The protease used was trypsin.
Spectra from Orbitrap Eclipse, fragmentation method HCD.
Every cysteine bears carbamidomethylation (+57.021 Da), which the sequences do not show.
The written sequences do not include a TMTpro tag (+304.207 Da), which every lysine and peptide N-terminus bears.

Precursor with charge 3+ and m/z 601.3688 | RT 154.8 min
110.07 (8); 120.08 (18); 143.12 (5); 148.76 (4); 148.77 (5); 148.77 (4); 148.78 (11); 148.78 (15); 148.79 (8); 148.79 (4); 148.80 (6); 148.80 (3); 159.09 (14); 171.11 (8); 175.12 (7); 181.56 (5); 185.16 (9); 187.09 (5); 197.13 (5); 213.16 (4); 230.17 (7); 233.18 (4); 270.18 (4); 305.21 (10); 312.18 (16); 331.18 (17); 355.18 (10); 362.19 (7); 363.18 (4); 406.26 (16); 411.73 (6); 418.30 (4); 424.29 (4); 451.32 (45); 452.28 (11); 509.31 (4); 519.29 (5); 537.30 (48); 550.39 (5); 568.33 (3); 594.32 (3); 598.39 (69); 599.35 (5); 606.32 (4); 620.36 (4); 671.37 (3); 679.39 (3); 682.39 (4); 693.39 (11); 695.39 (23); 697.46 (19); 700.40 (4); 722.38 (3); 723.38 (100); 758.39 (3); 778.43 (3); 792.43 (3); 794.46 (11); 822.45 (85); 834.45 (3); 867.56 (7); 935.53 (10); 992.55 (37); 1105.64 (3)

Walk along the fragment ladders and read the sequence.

Converting the precursor at m/z 601.3688 (3+) to neutral mass gives 1801.085 Da.

Series: y; read from: C-terminus; start: water plus a proton (19.018):
y1 451.32: +432.30 = K(+304.21)
y2 598.39: +147.07 = F
y3 697.46: +99.07 = V
y5 867.56: +170.10 = tentatively A + V, or G + L/I, order unknown
Gap between the last y ion and the whole peptide (MH+): 934.53 = residues not identified by this step

Stepping through the b ions from the N-terminus, beginning from a proton (1.007):
b1 406.26: +405.25 = T with the terminal +304.21
b2 537.30: +131.04 = M
b3 723.38: +186.08 = W
b4 822.45: +99.07 = V
b5 935.53: +113.08 = L/I
b6 992.55: +57.02 = G
b7 1105.64: +113.09 = L/I
End of the b ladder to MH+ - H2O: 678.44 = residues not identified by this step

For the matched peptide, TMWVIGLVFK, the calculated mass is 1801.082 Da. Caveat: nothing in these steps tells L from I.

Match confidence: confident, 99%
Assignments:
| m/z | ion |
|---|---|
| 451.32 | y1 |
| 598.39 | y2 |
| 697.46 | y3 |
| 867.56 | y5 |
| 406.26 | b1 |
| 537.30 | b2 |
| 723.38 | b3 |
| 822.45 | b4 |
| 935.53 | b5 |
| 992.55 | b6 |
| 1105.64 | b7 |
| 519.29 | b2-H2O |
| 509.31 | a2 |
| 695.39 | a3 |
| 794.46 | a4 |
| 143.12 | internal IG-CO |
| 171.11 | internal IG |
| 185.16 | internal VI-CO |
| 213.16 | internal VI |
| 270.18 | internal VIG |
| 120.08 | imm(F) |
| 159.09 | imm(W) |
| 305.21 | whole tag |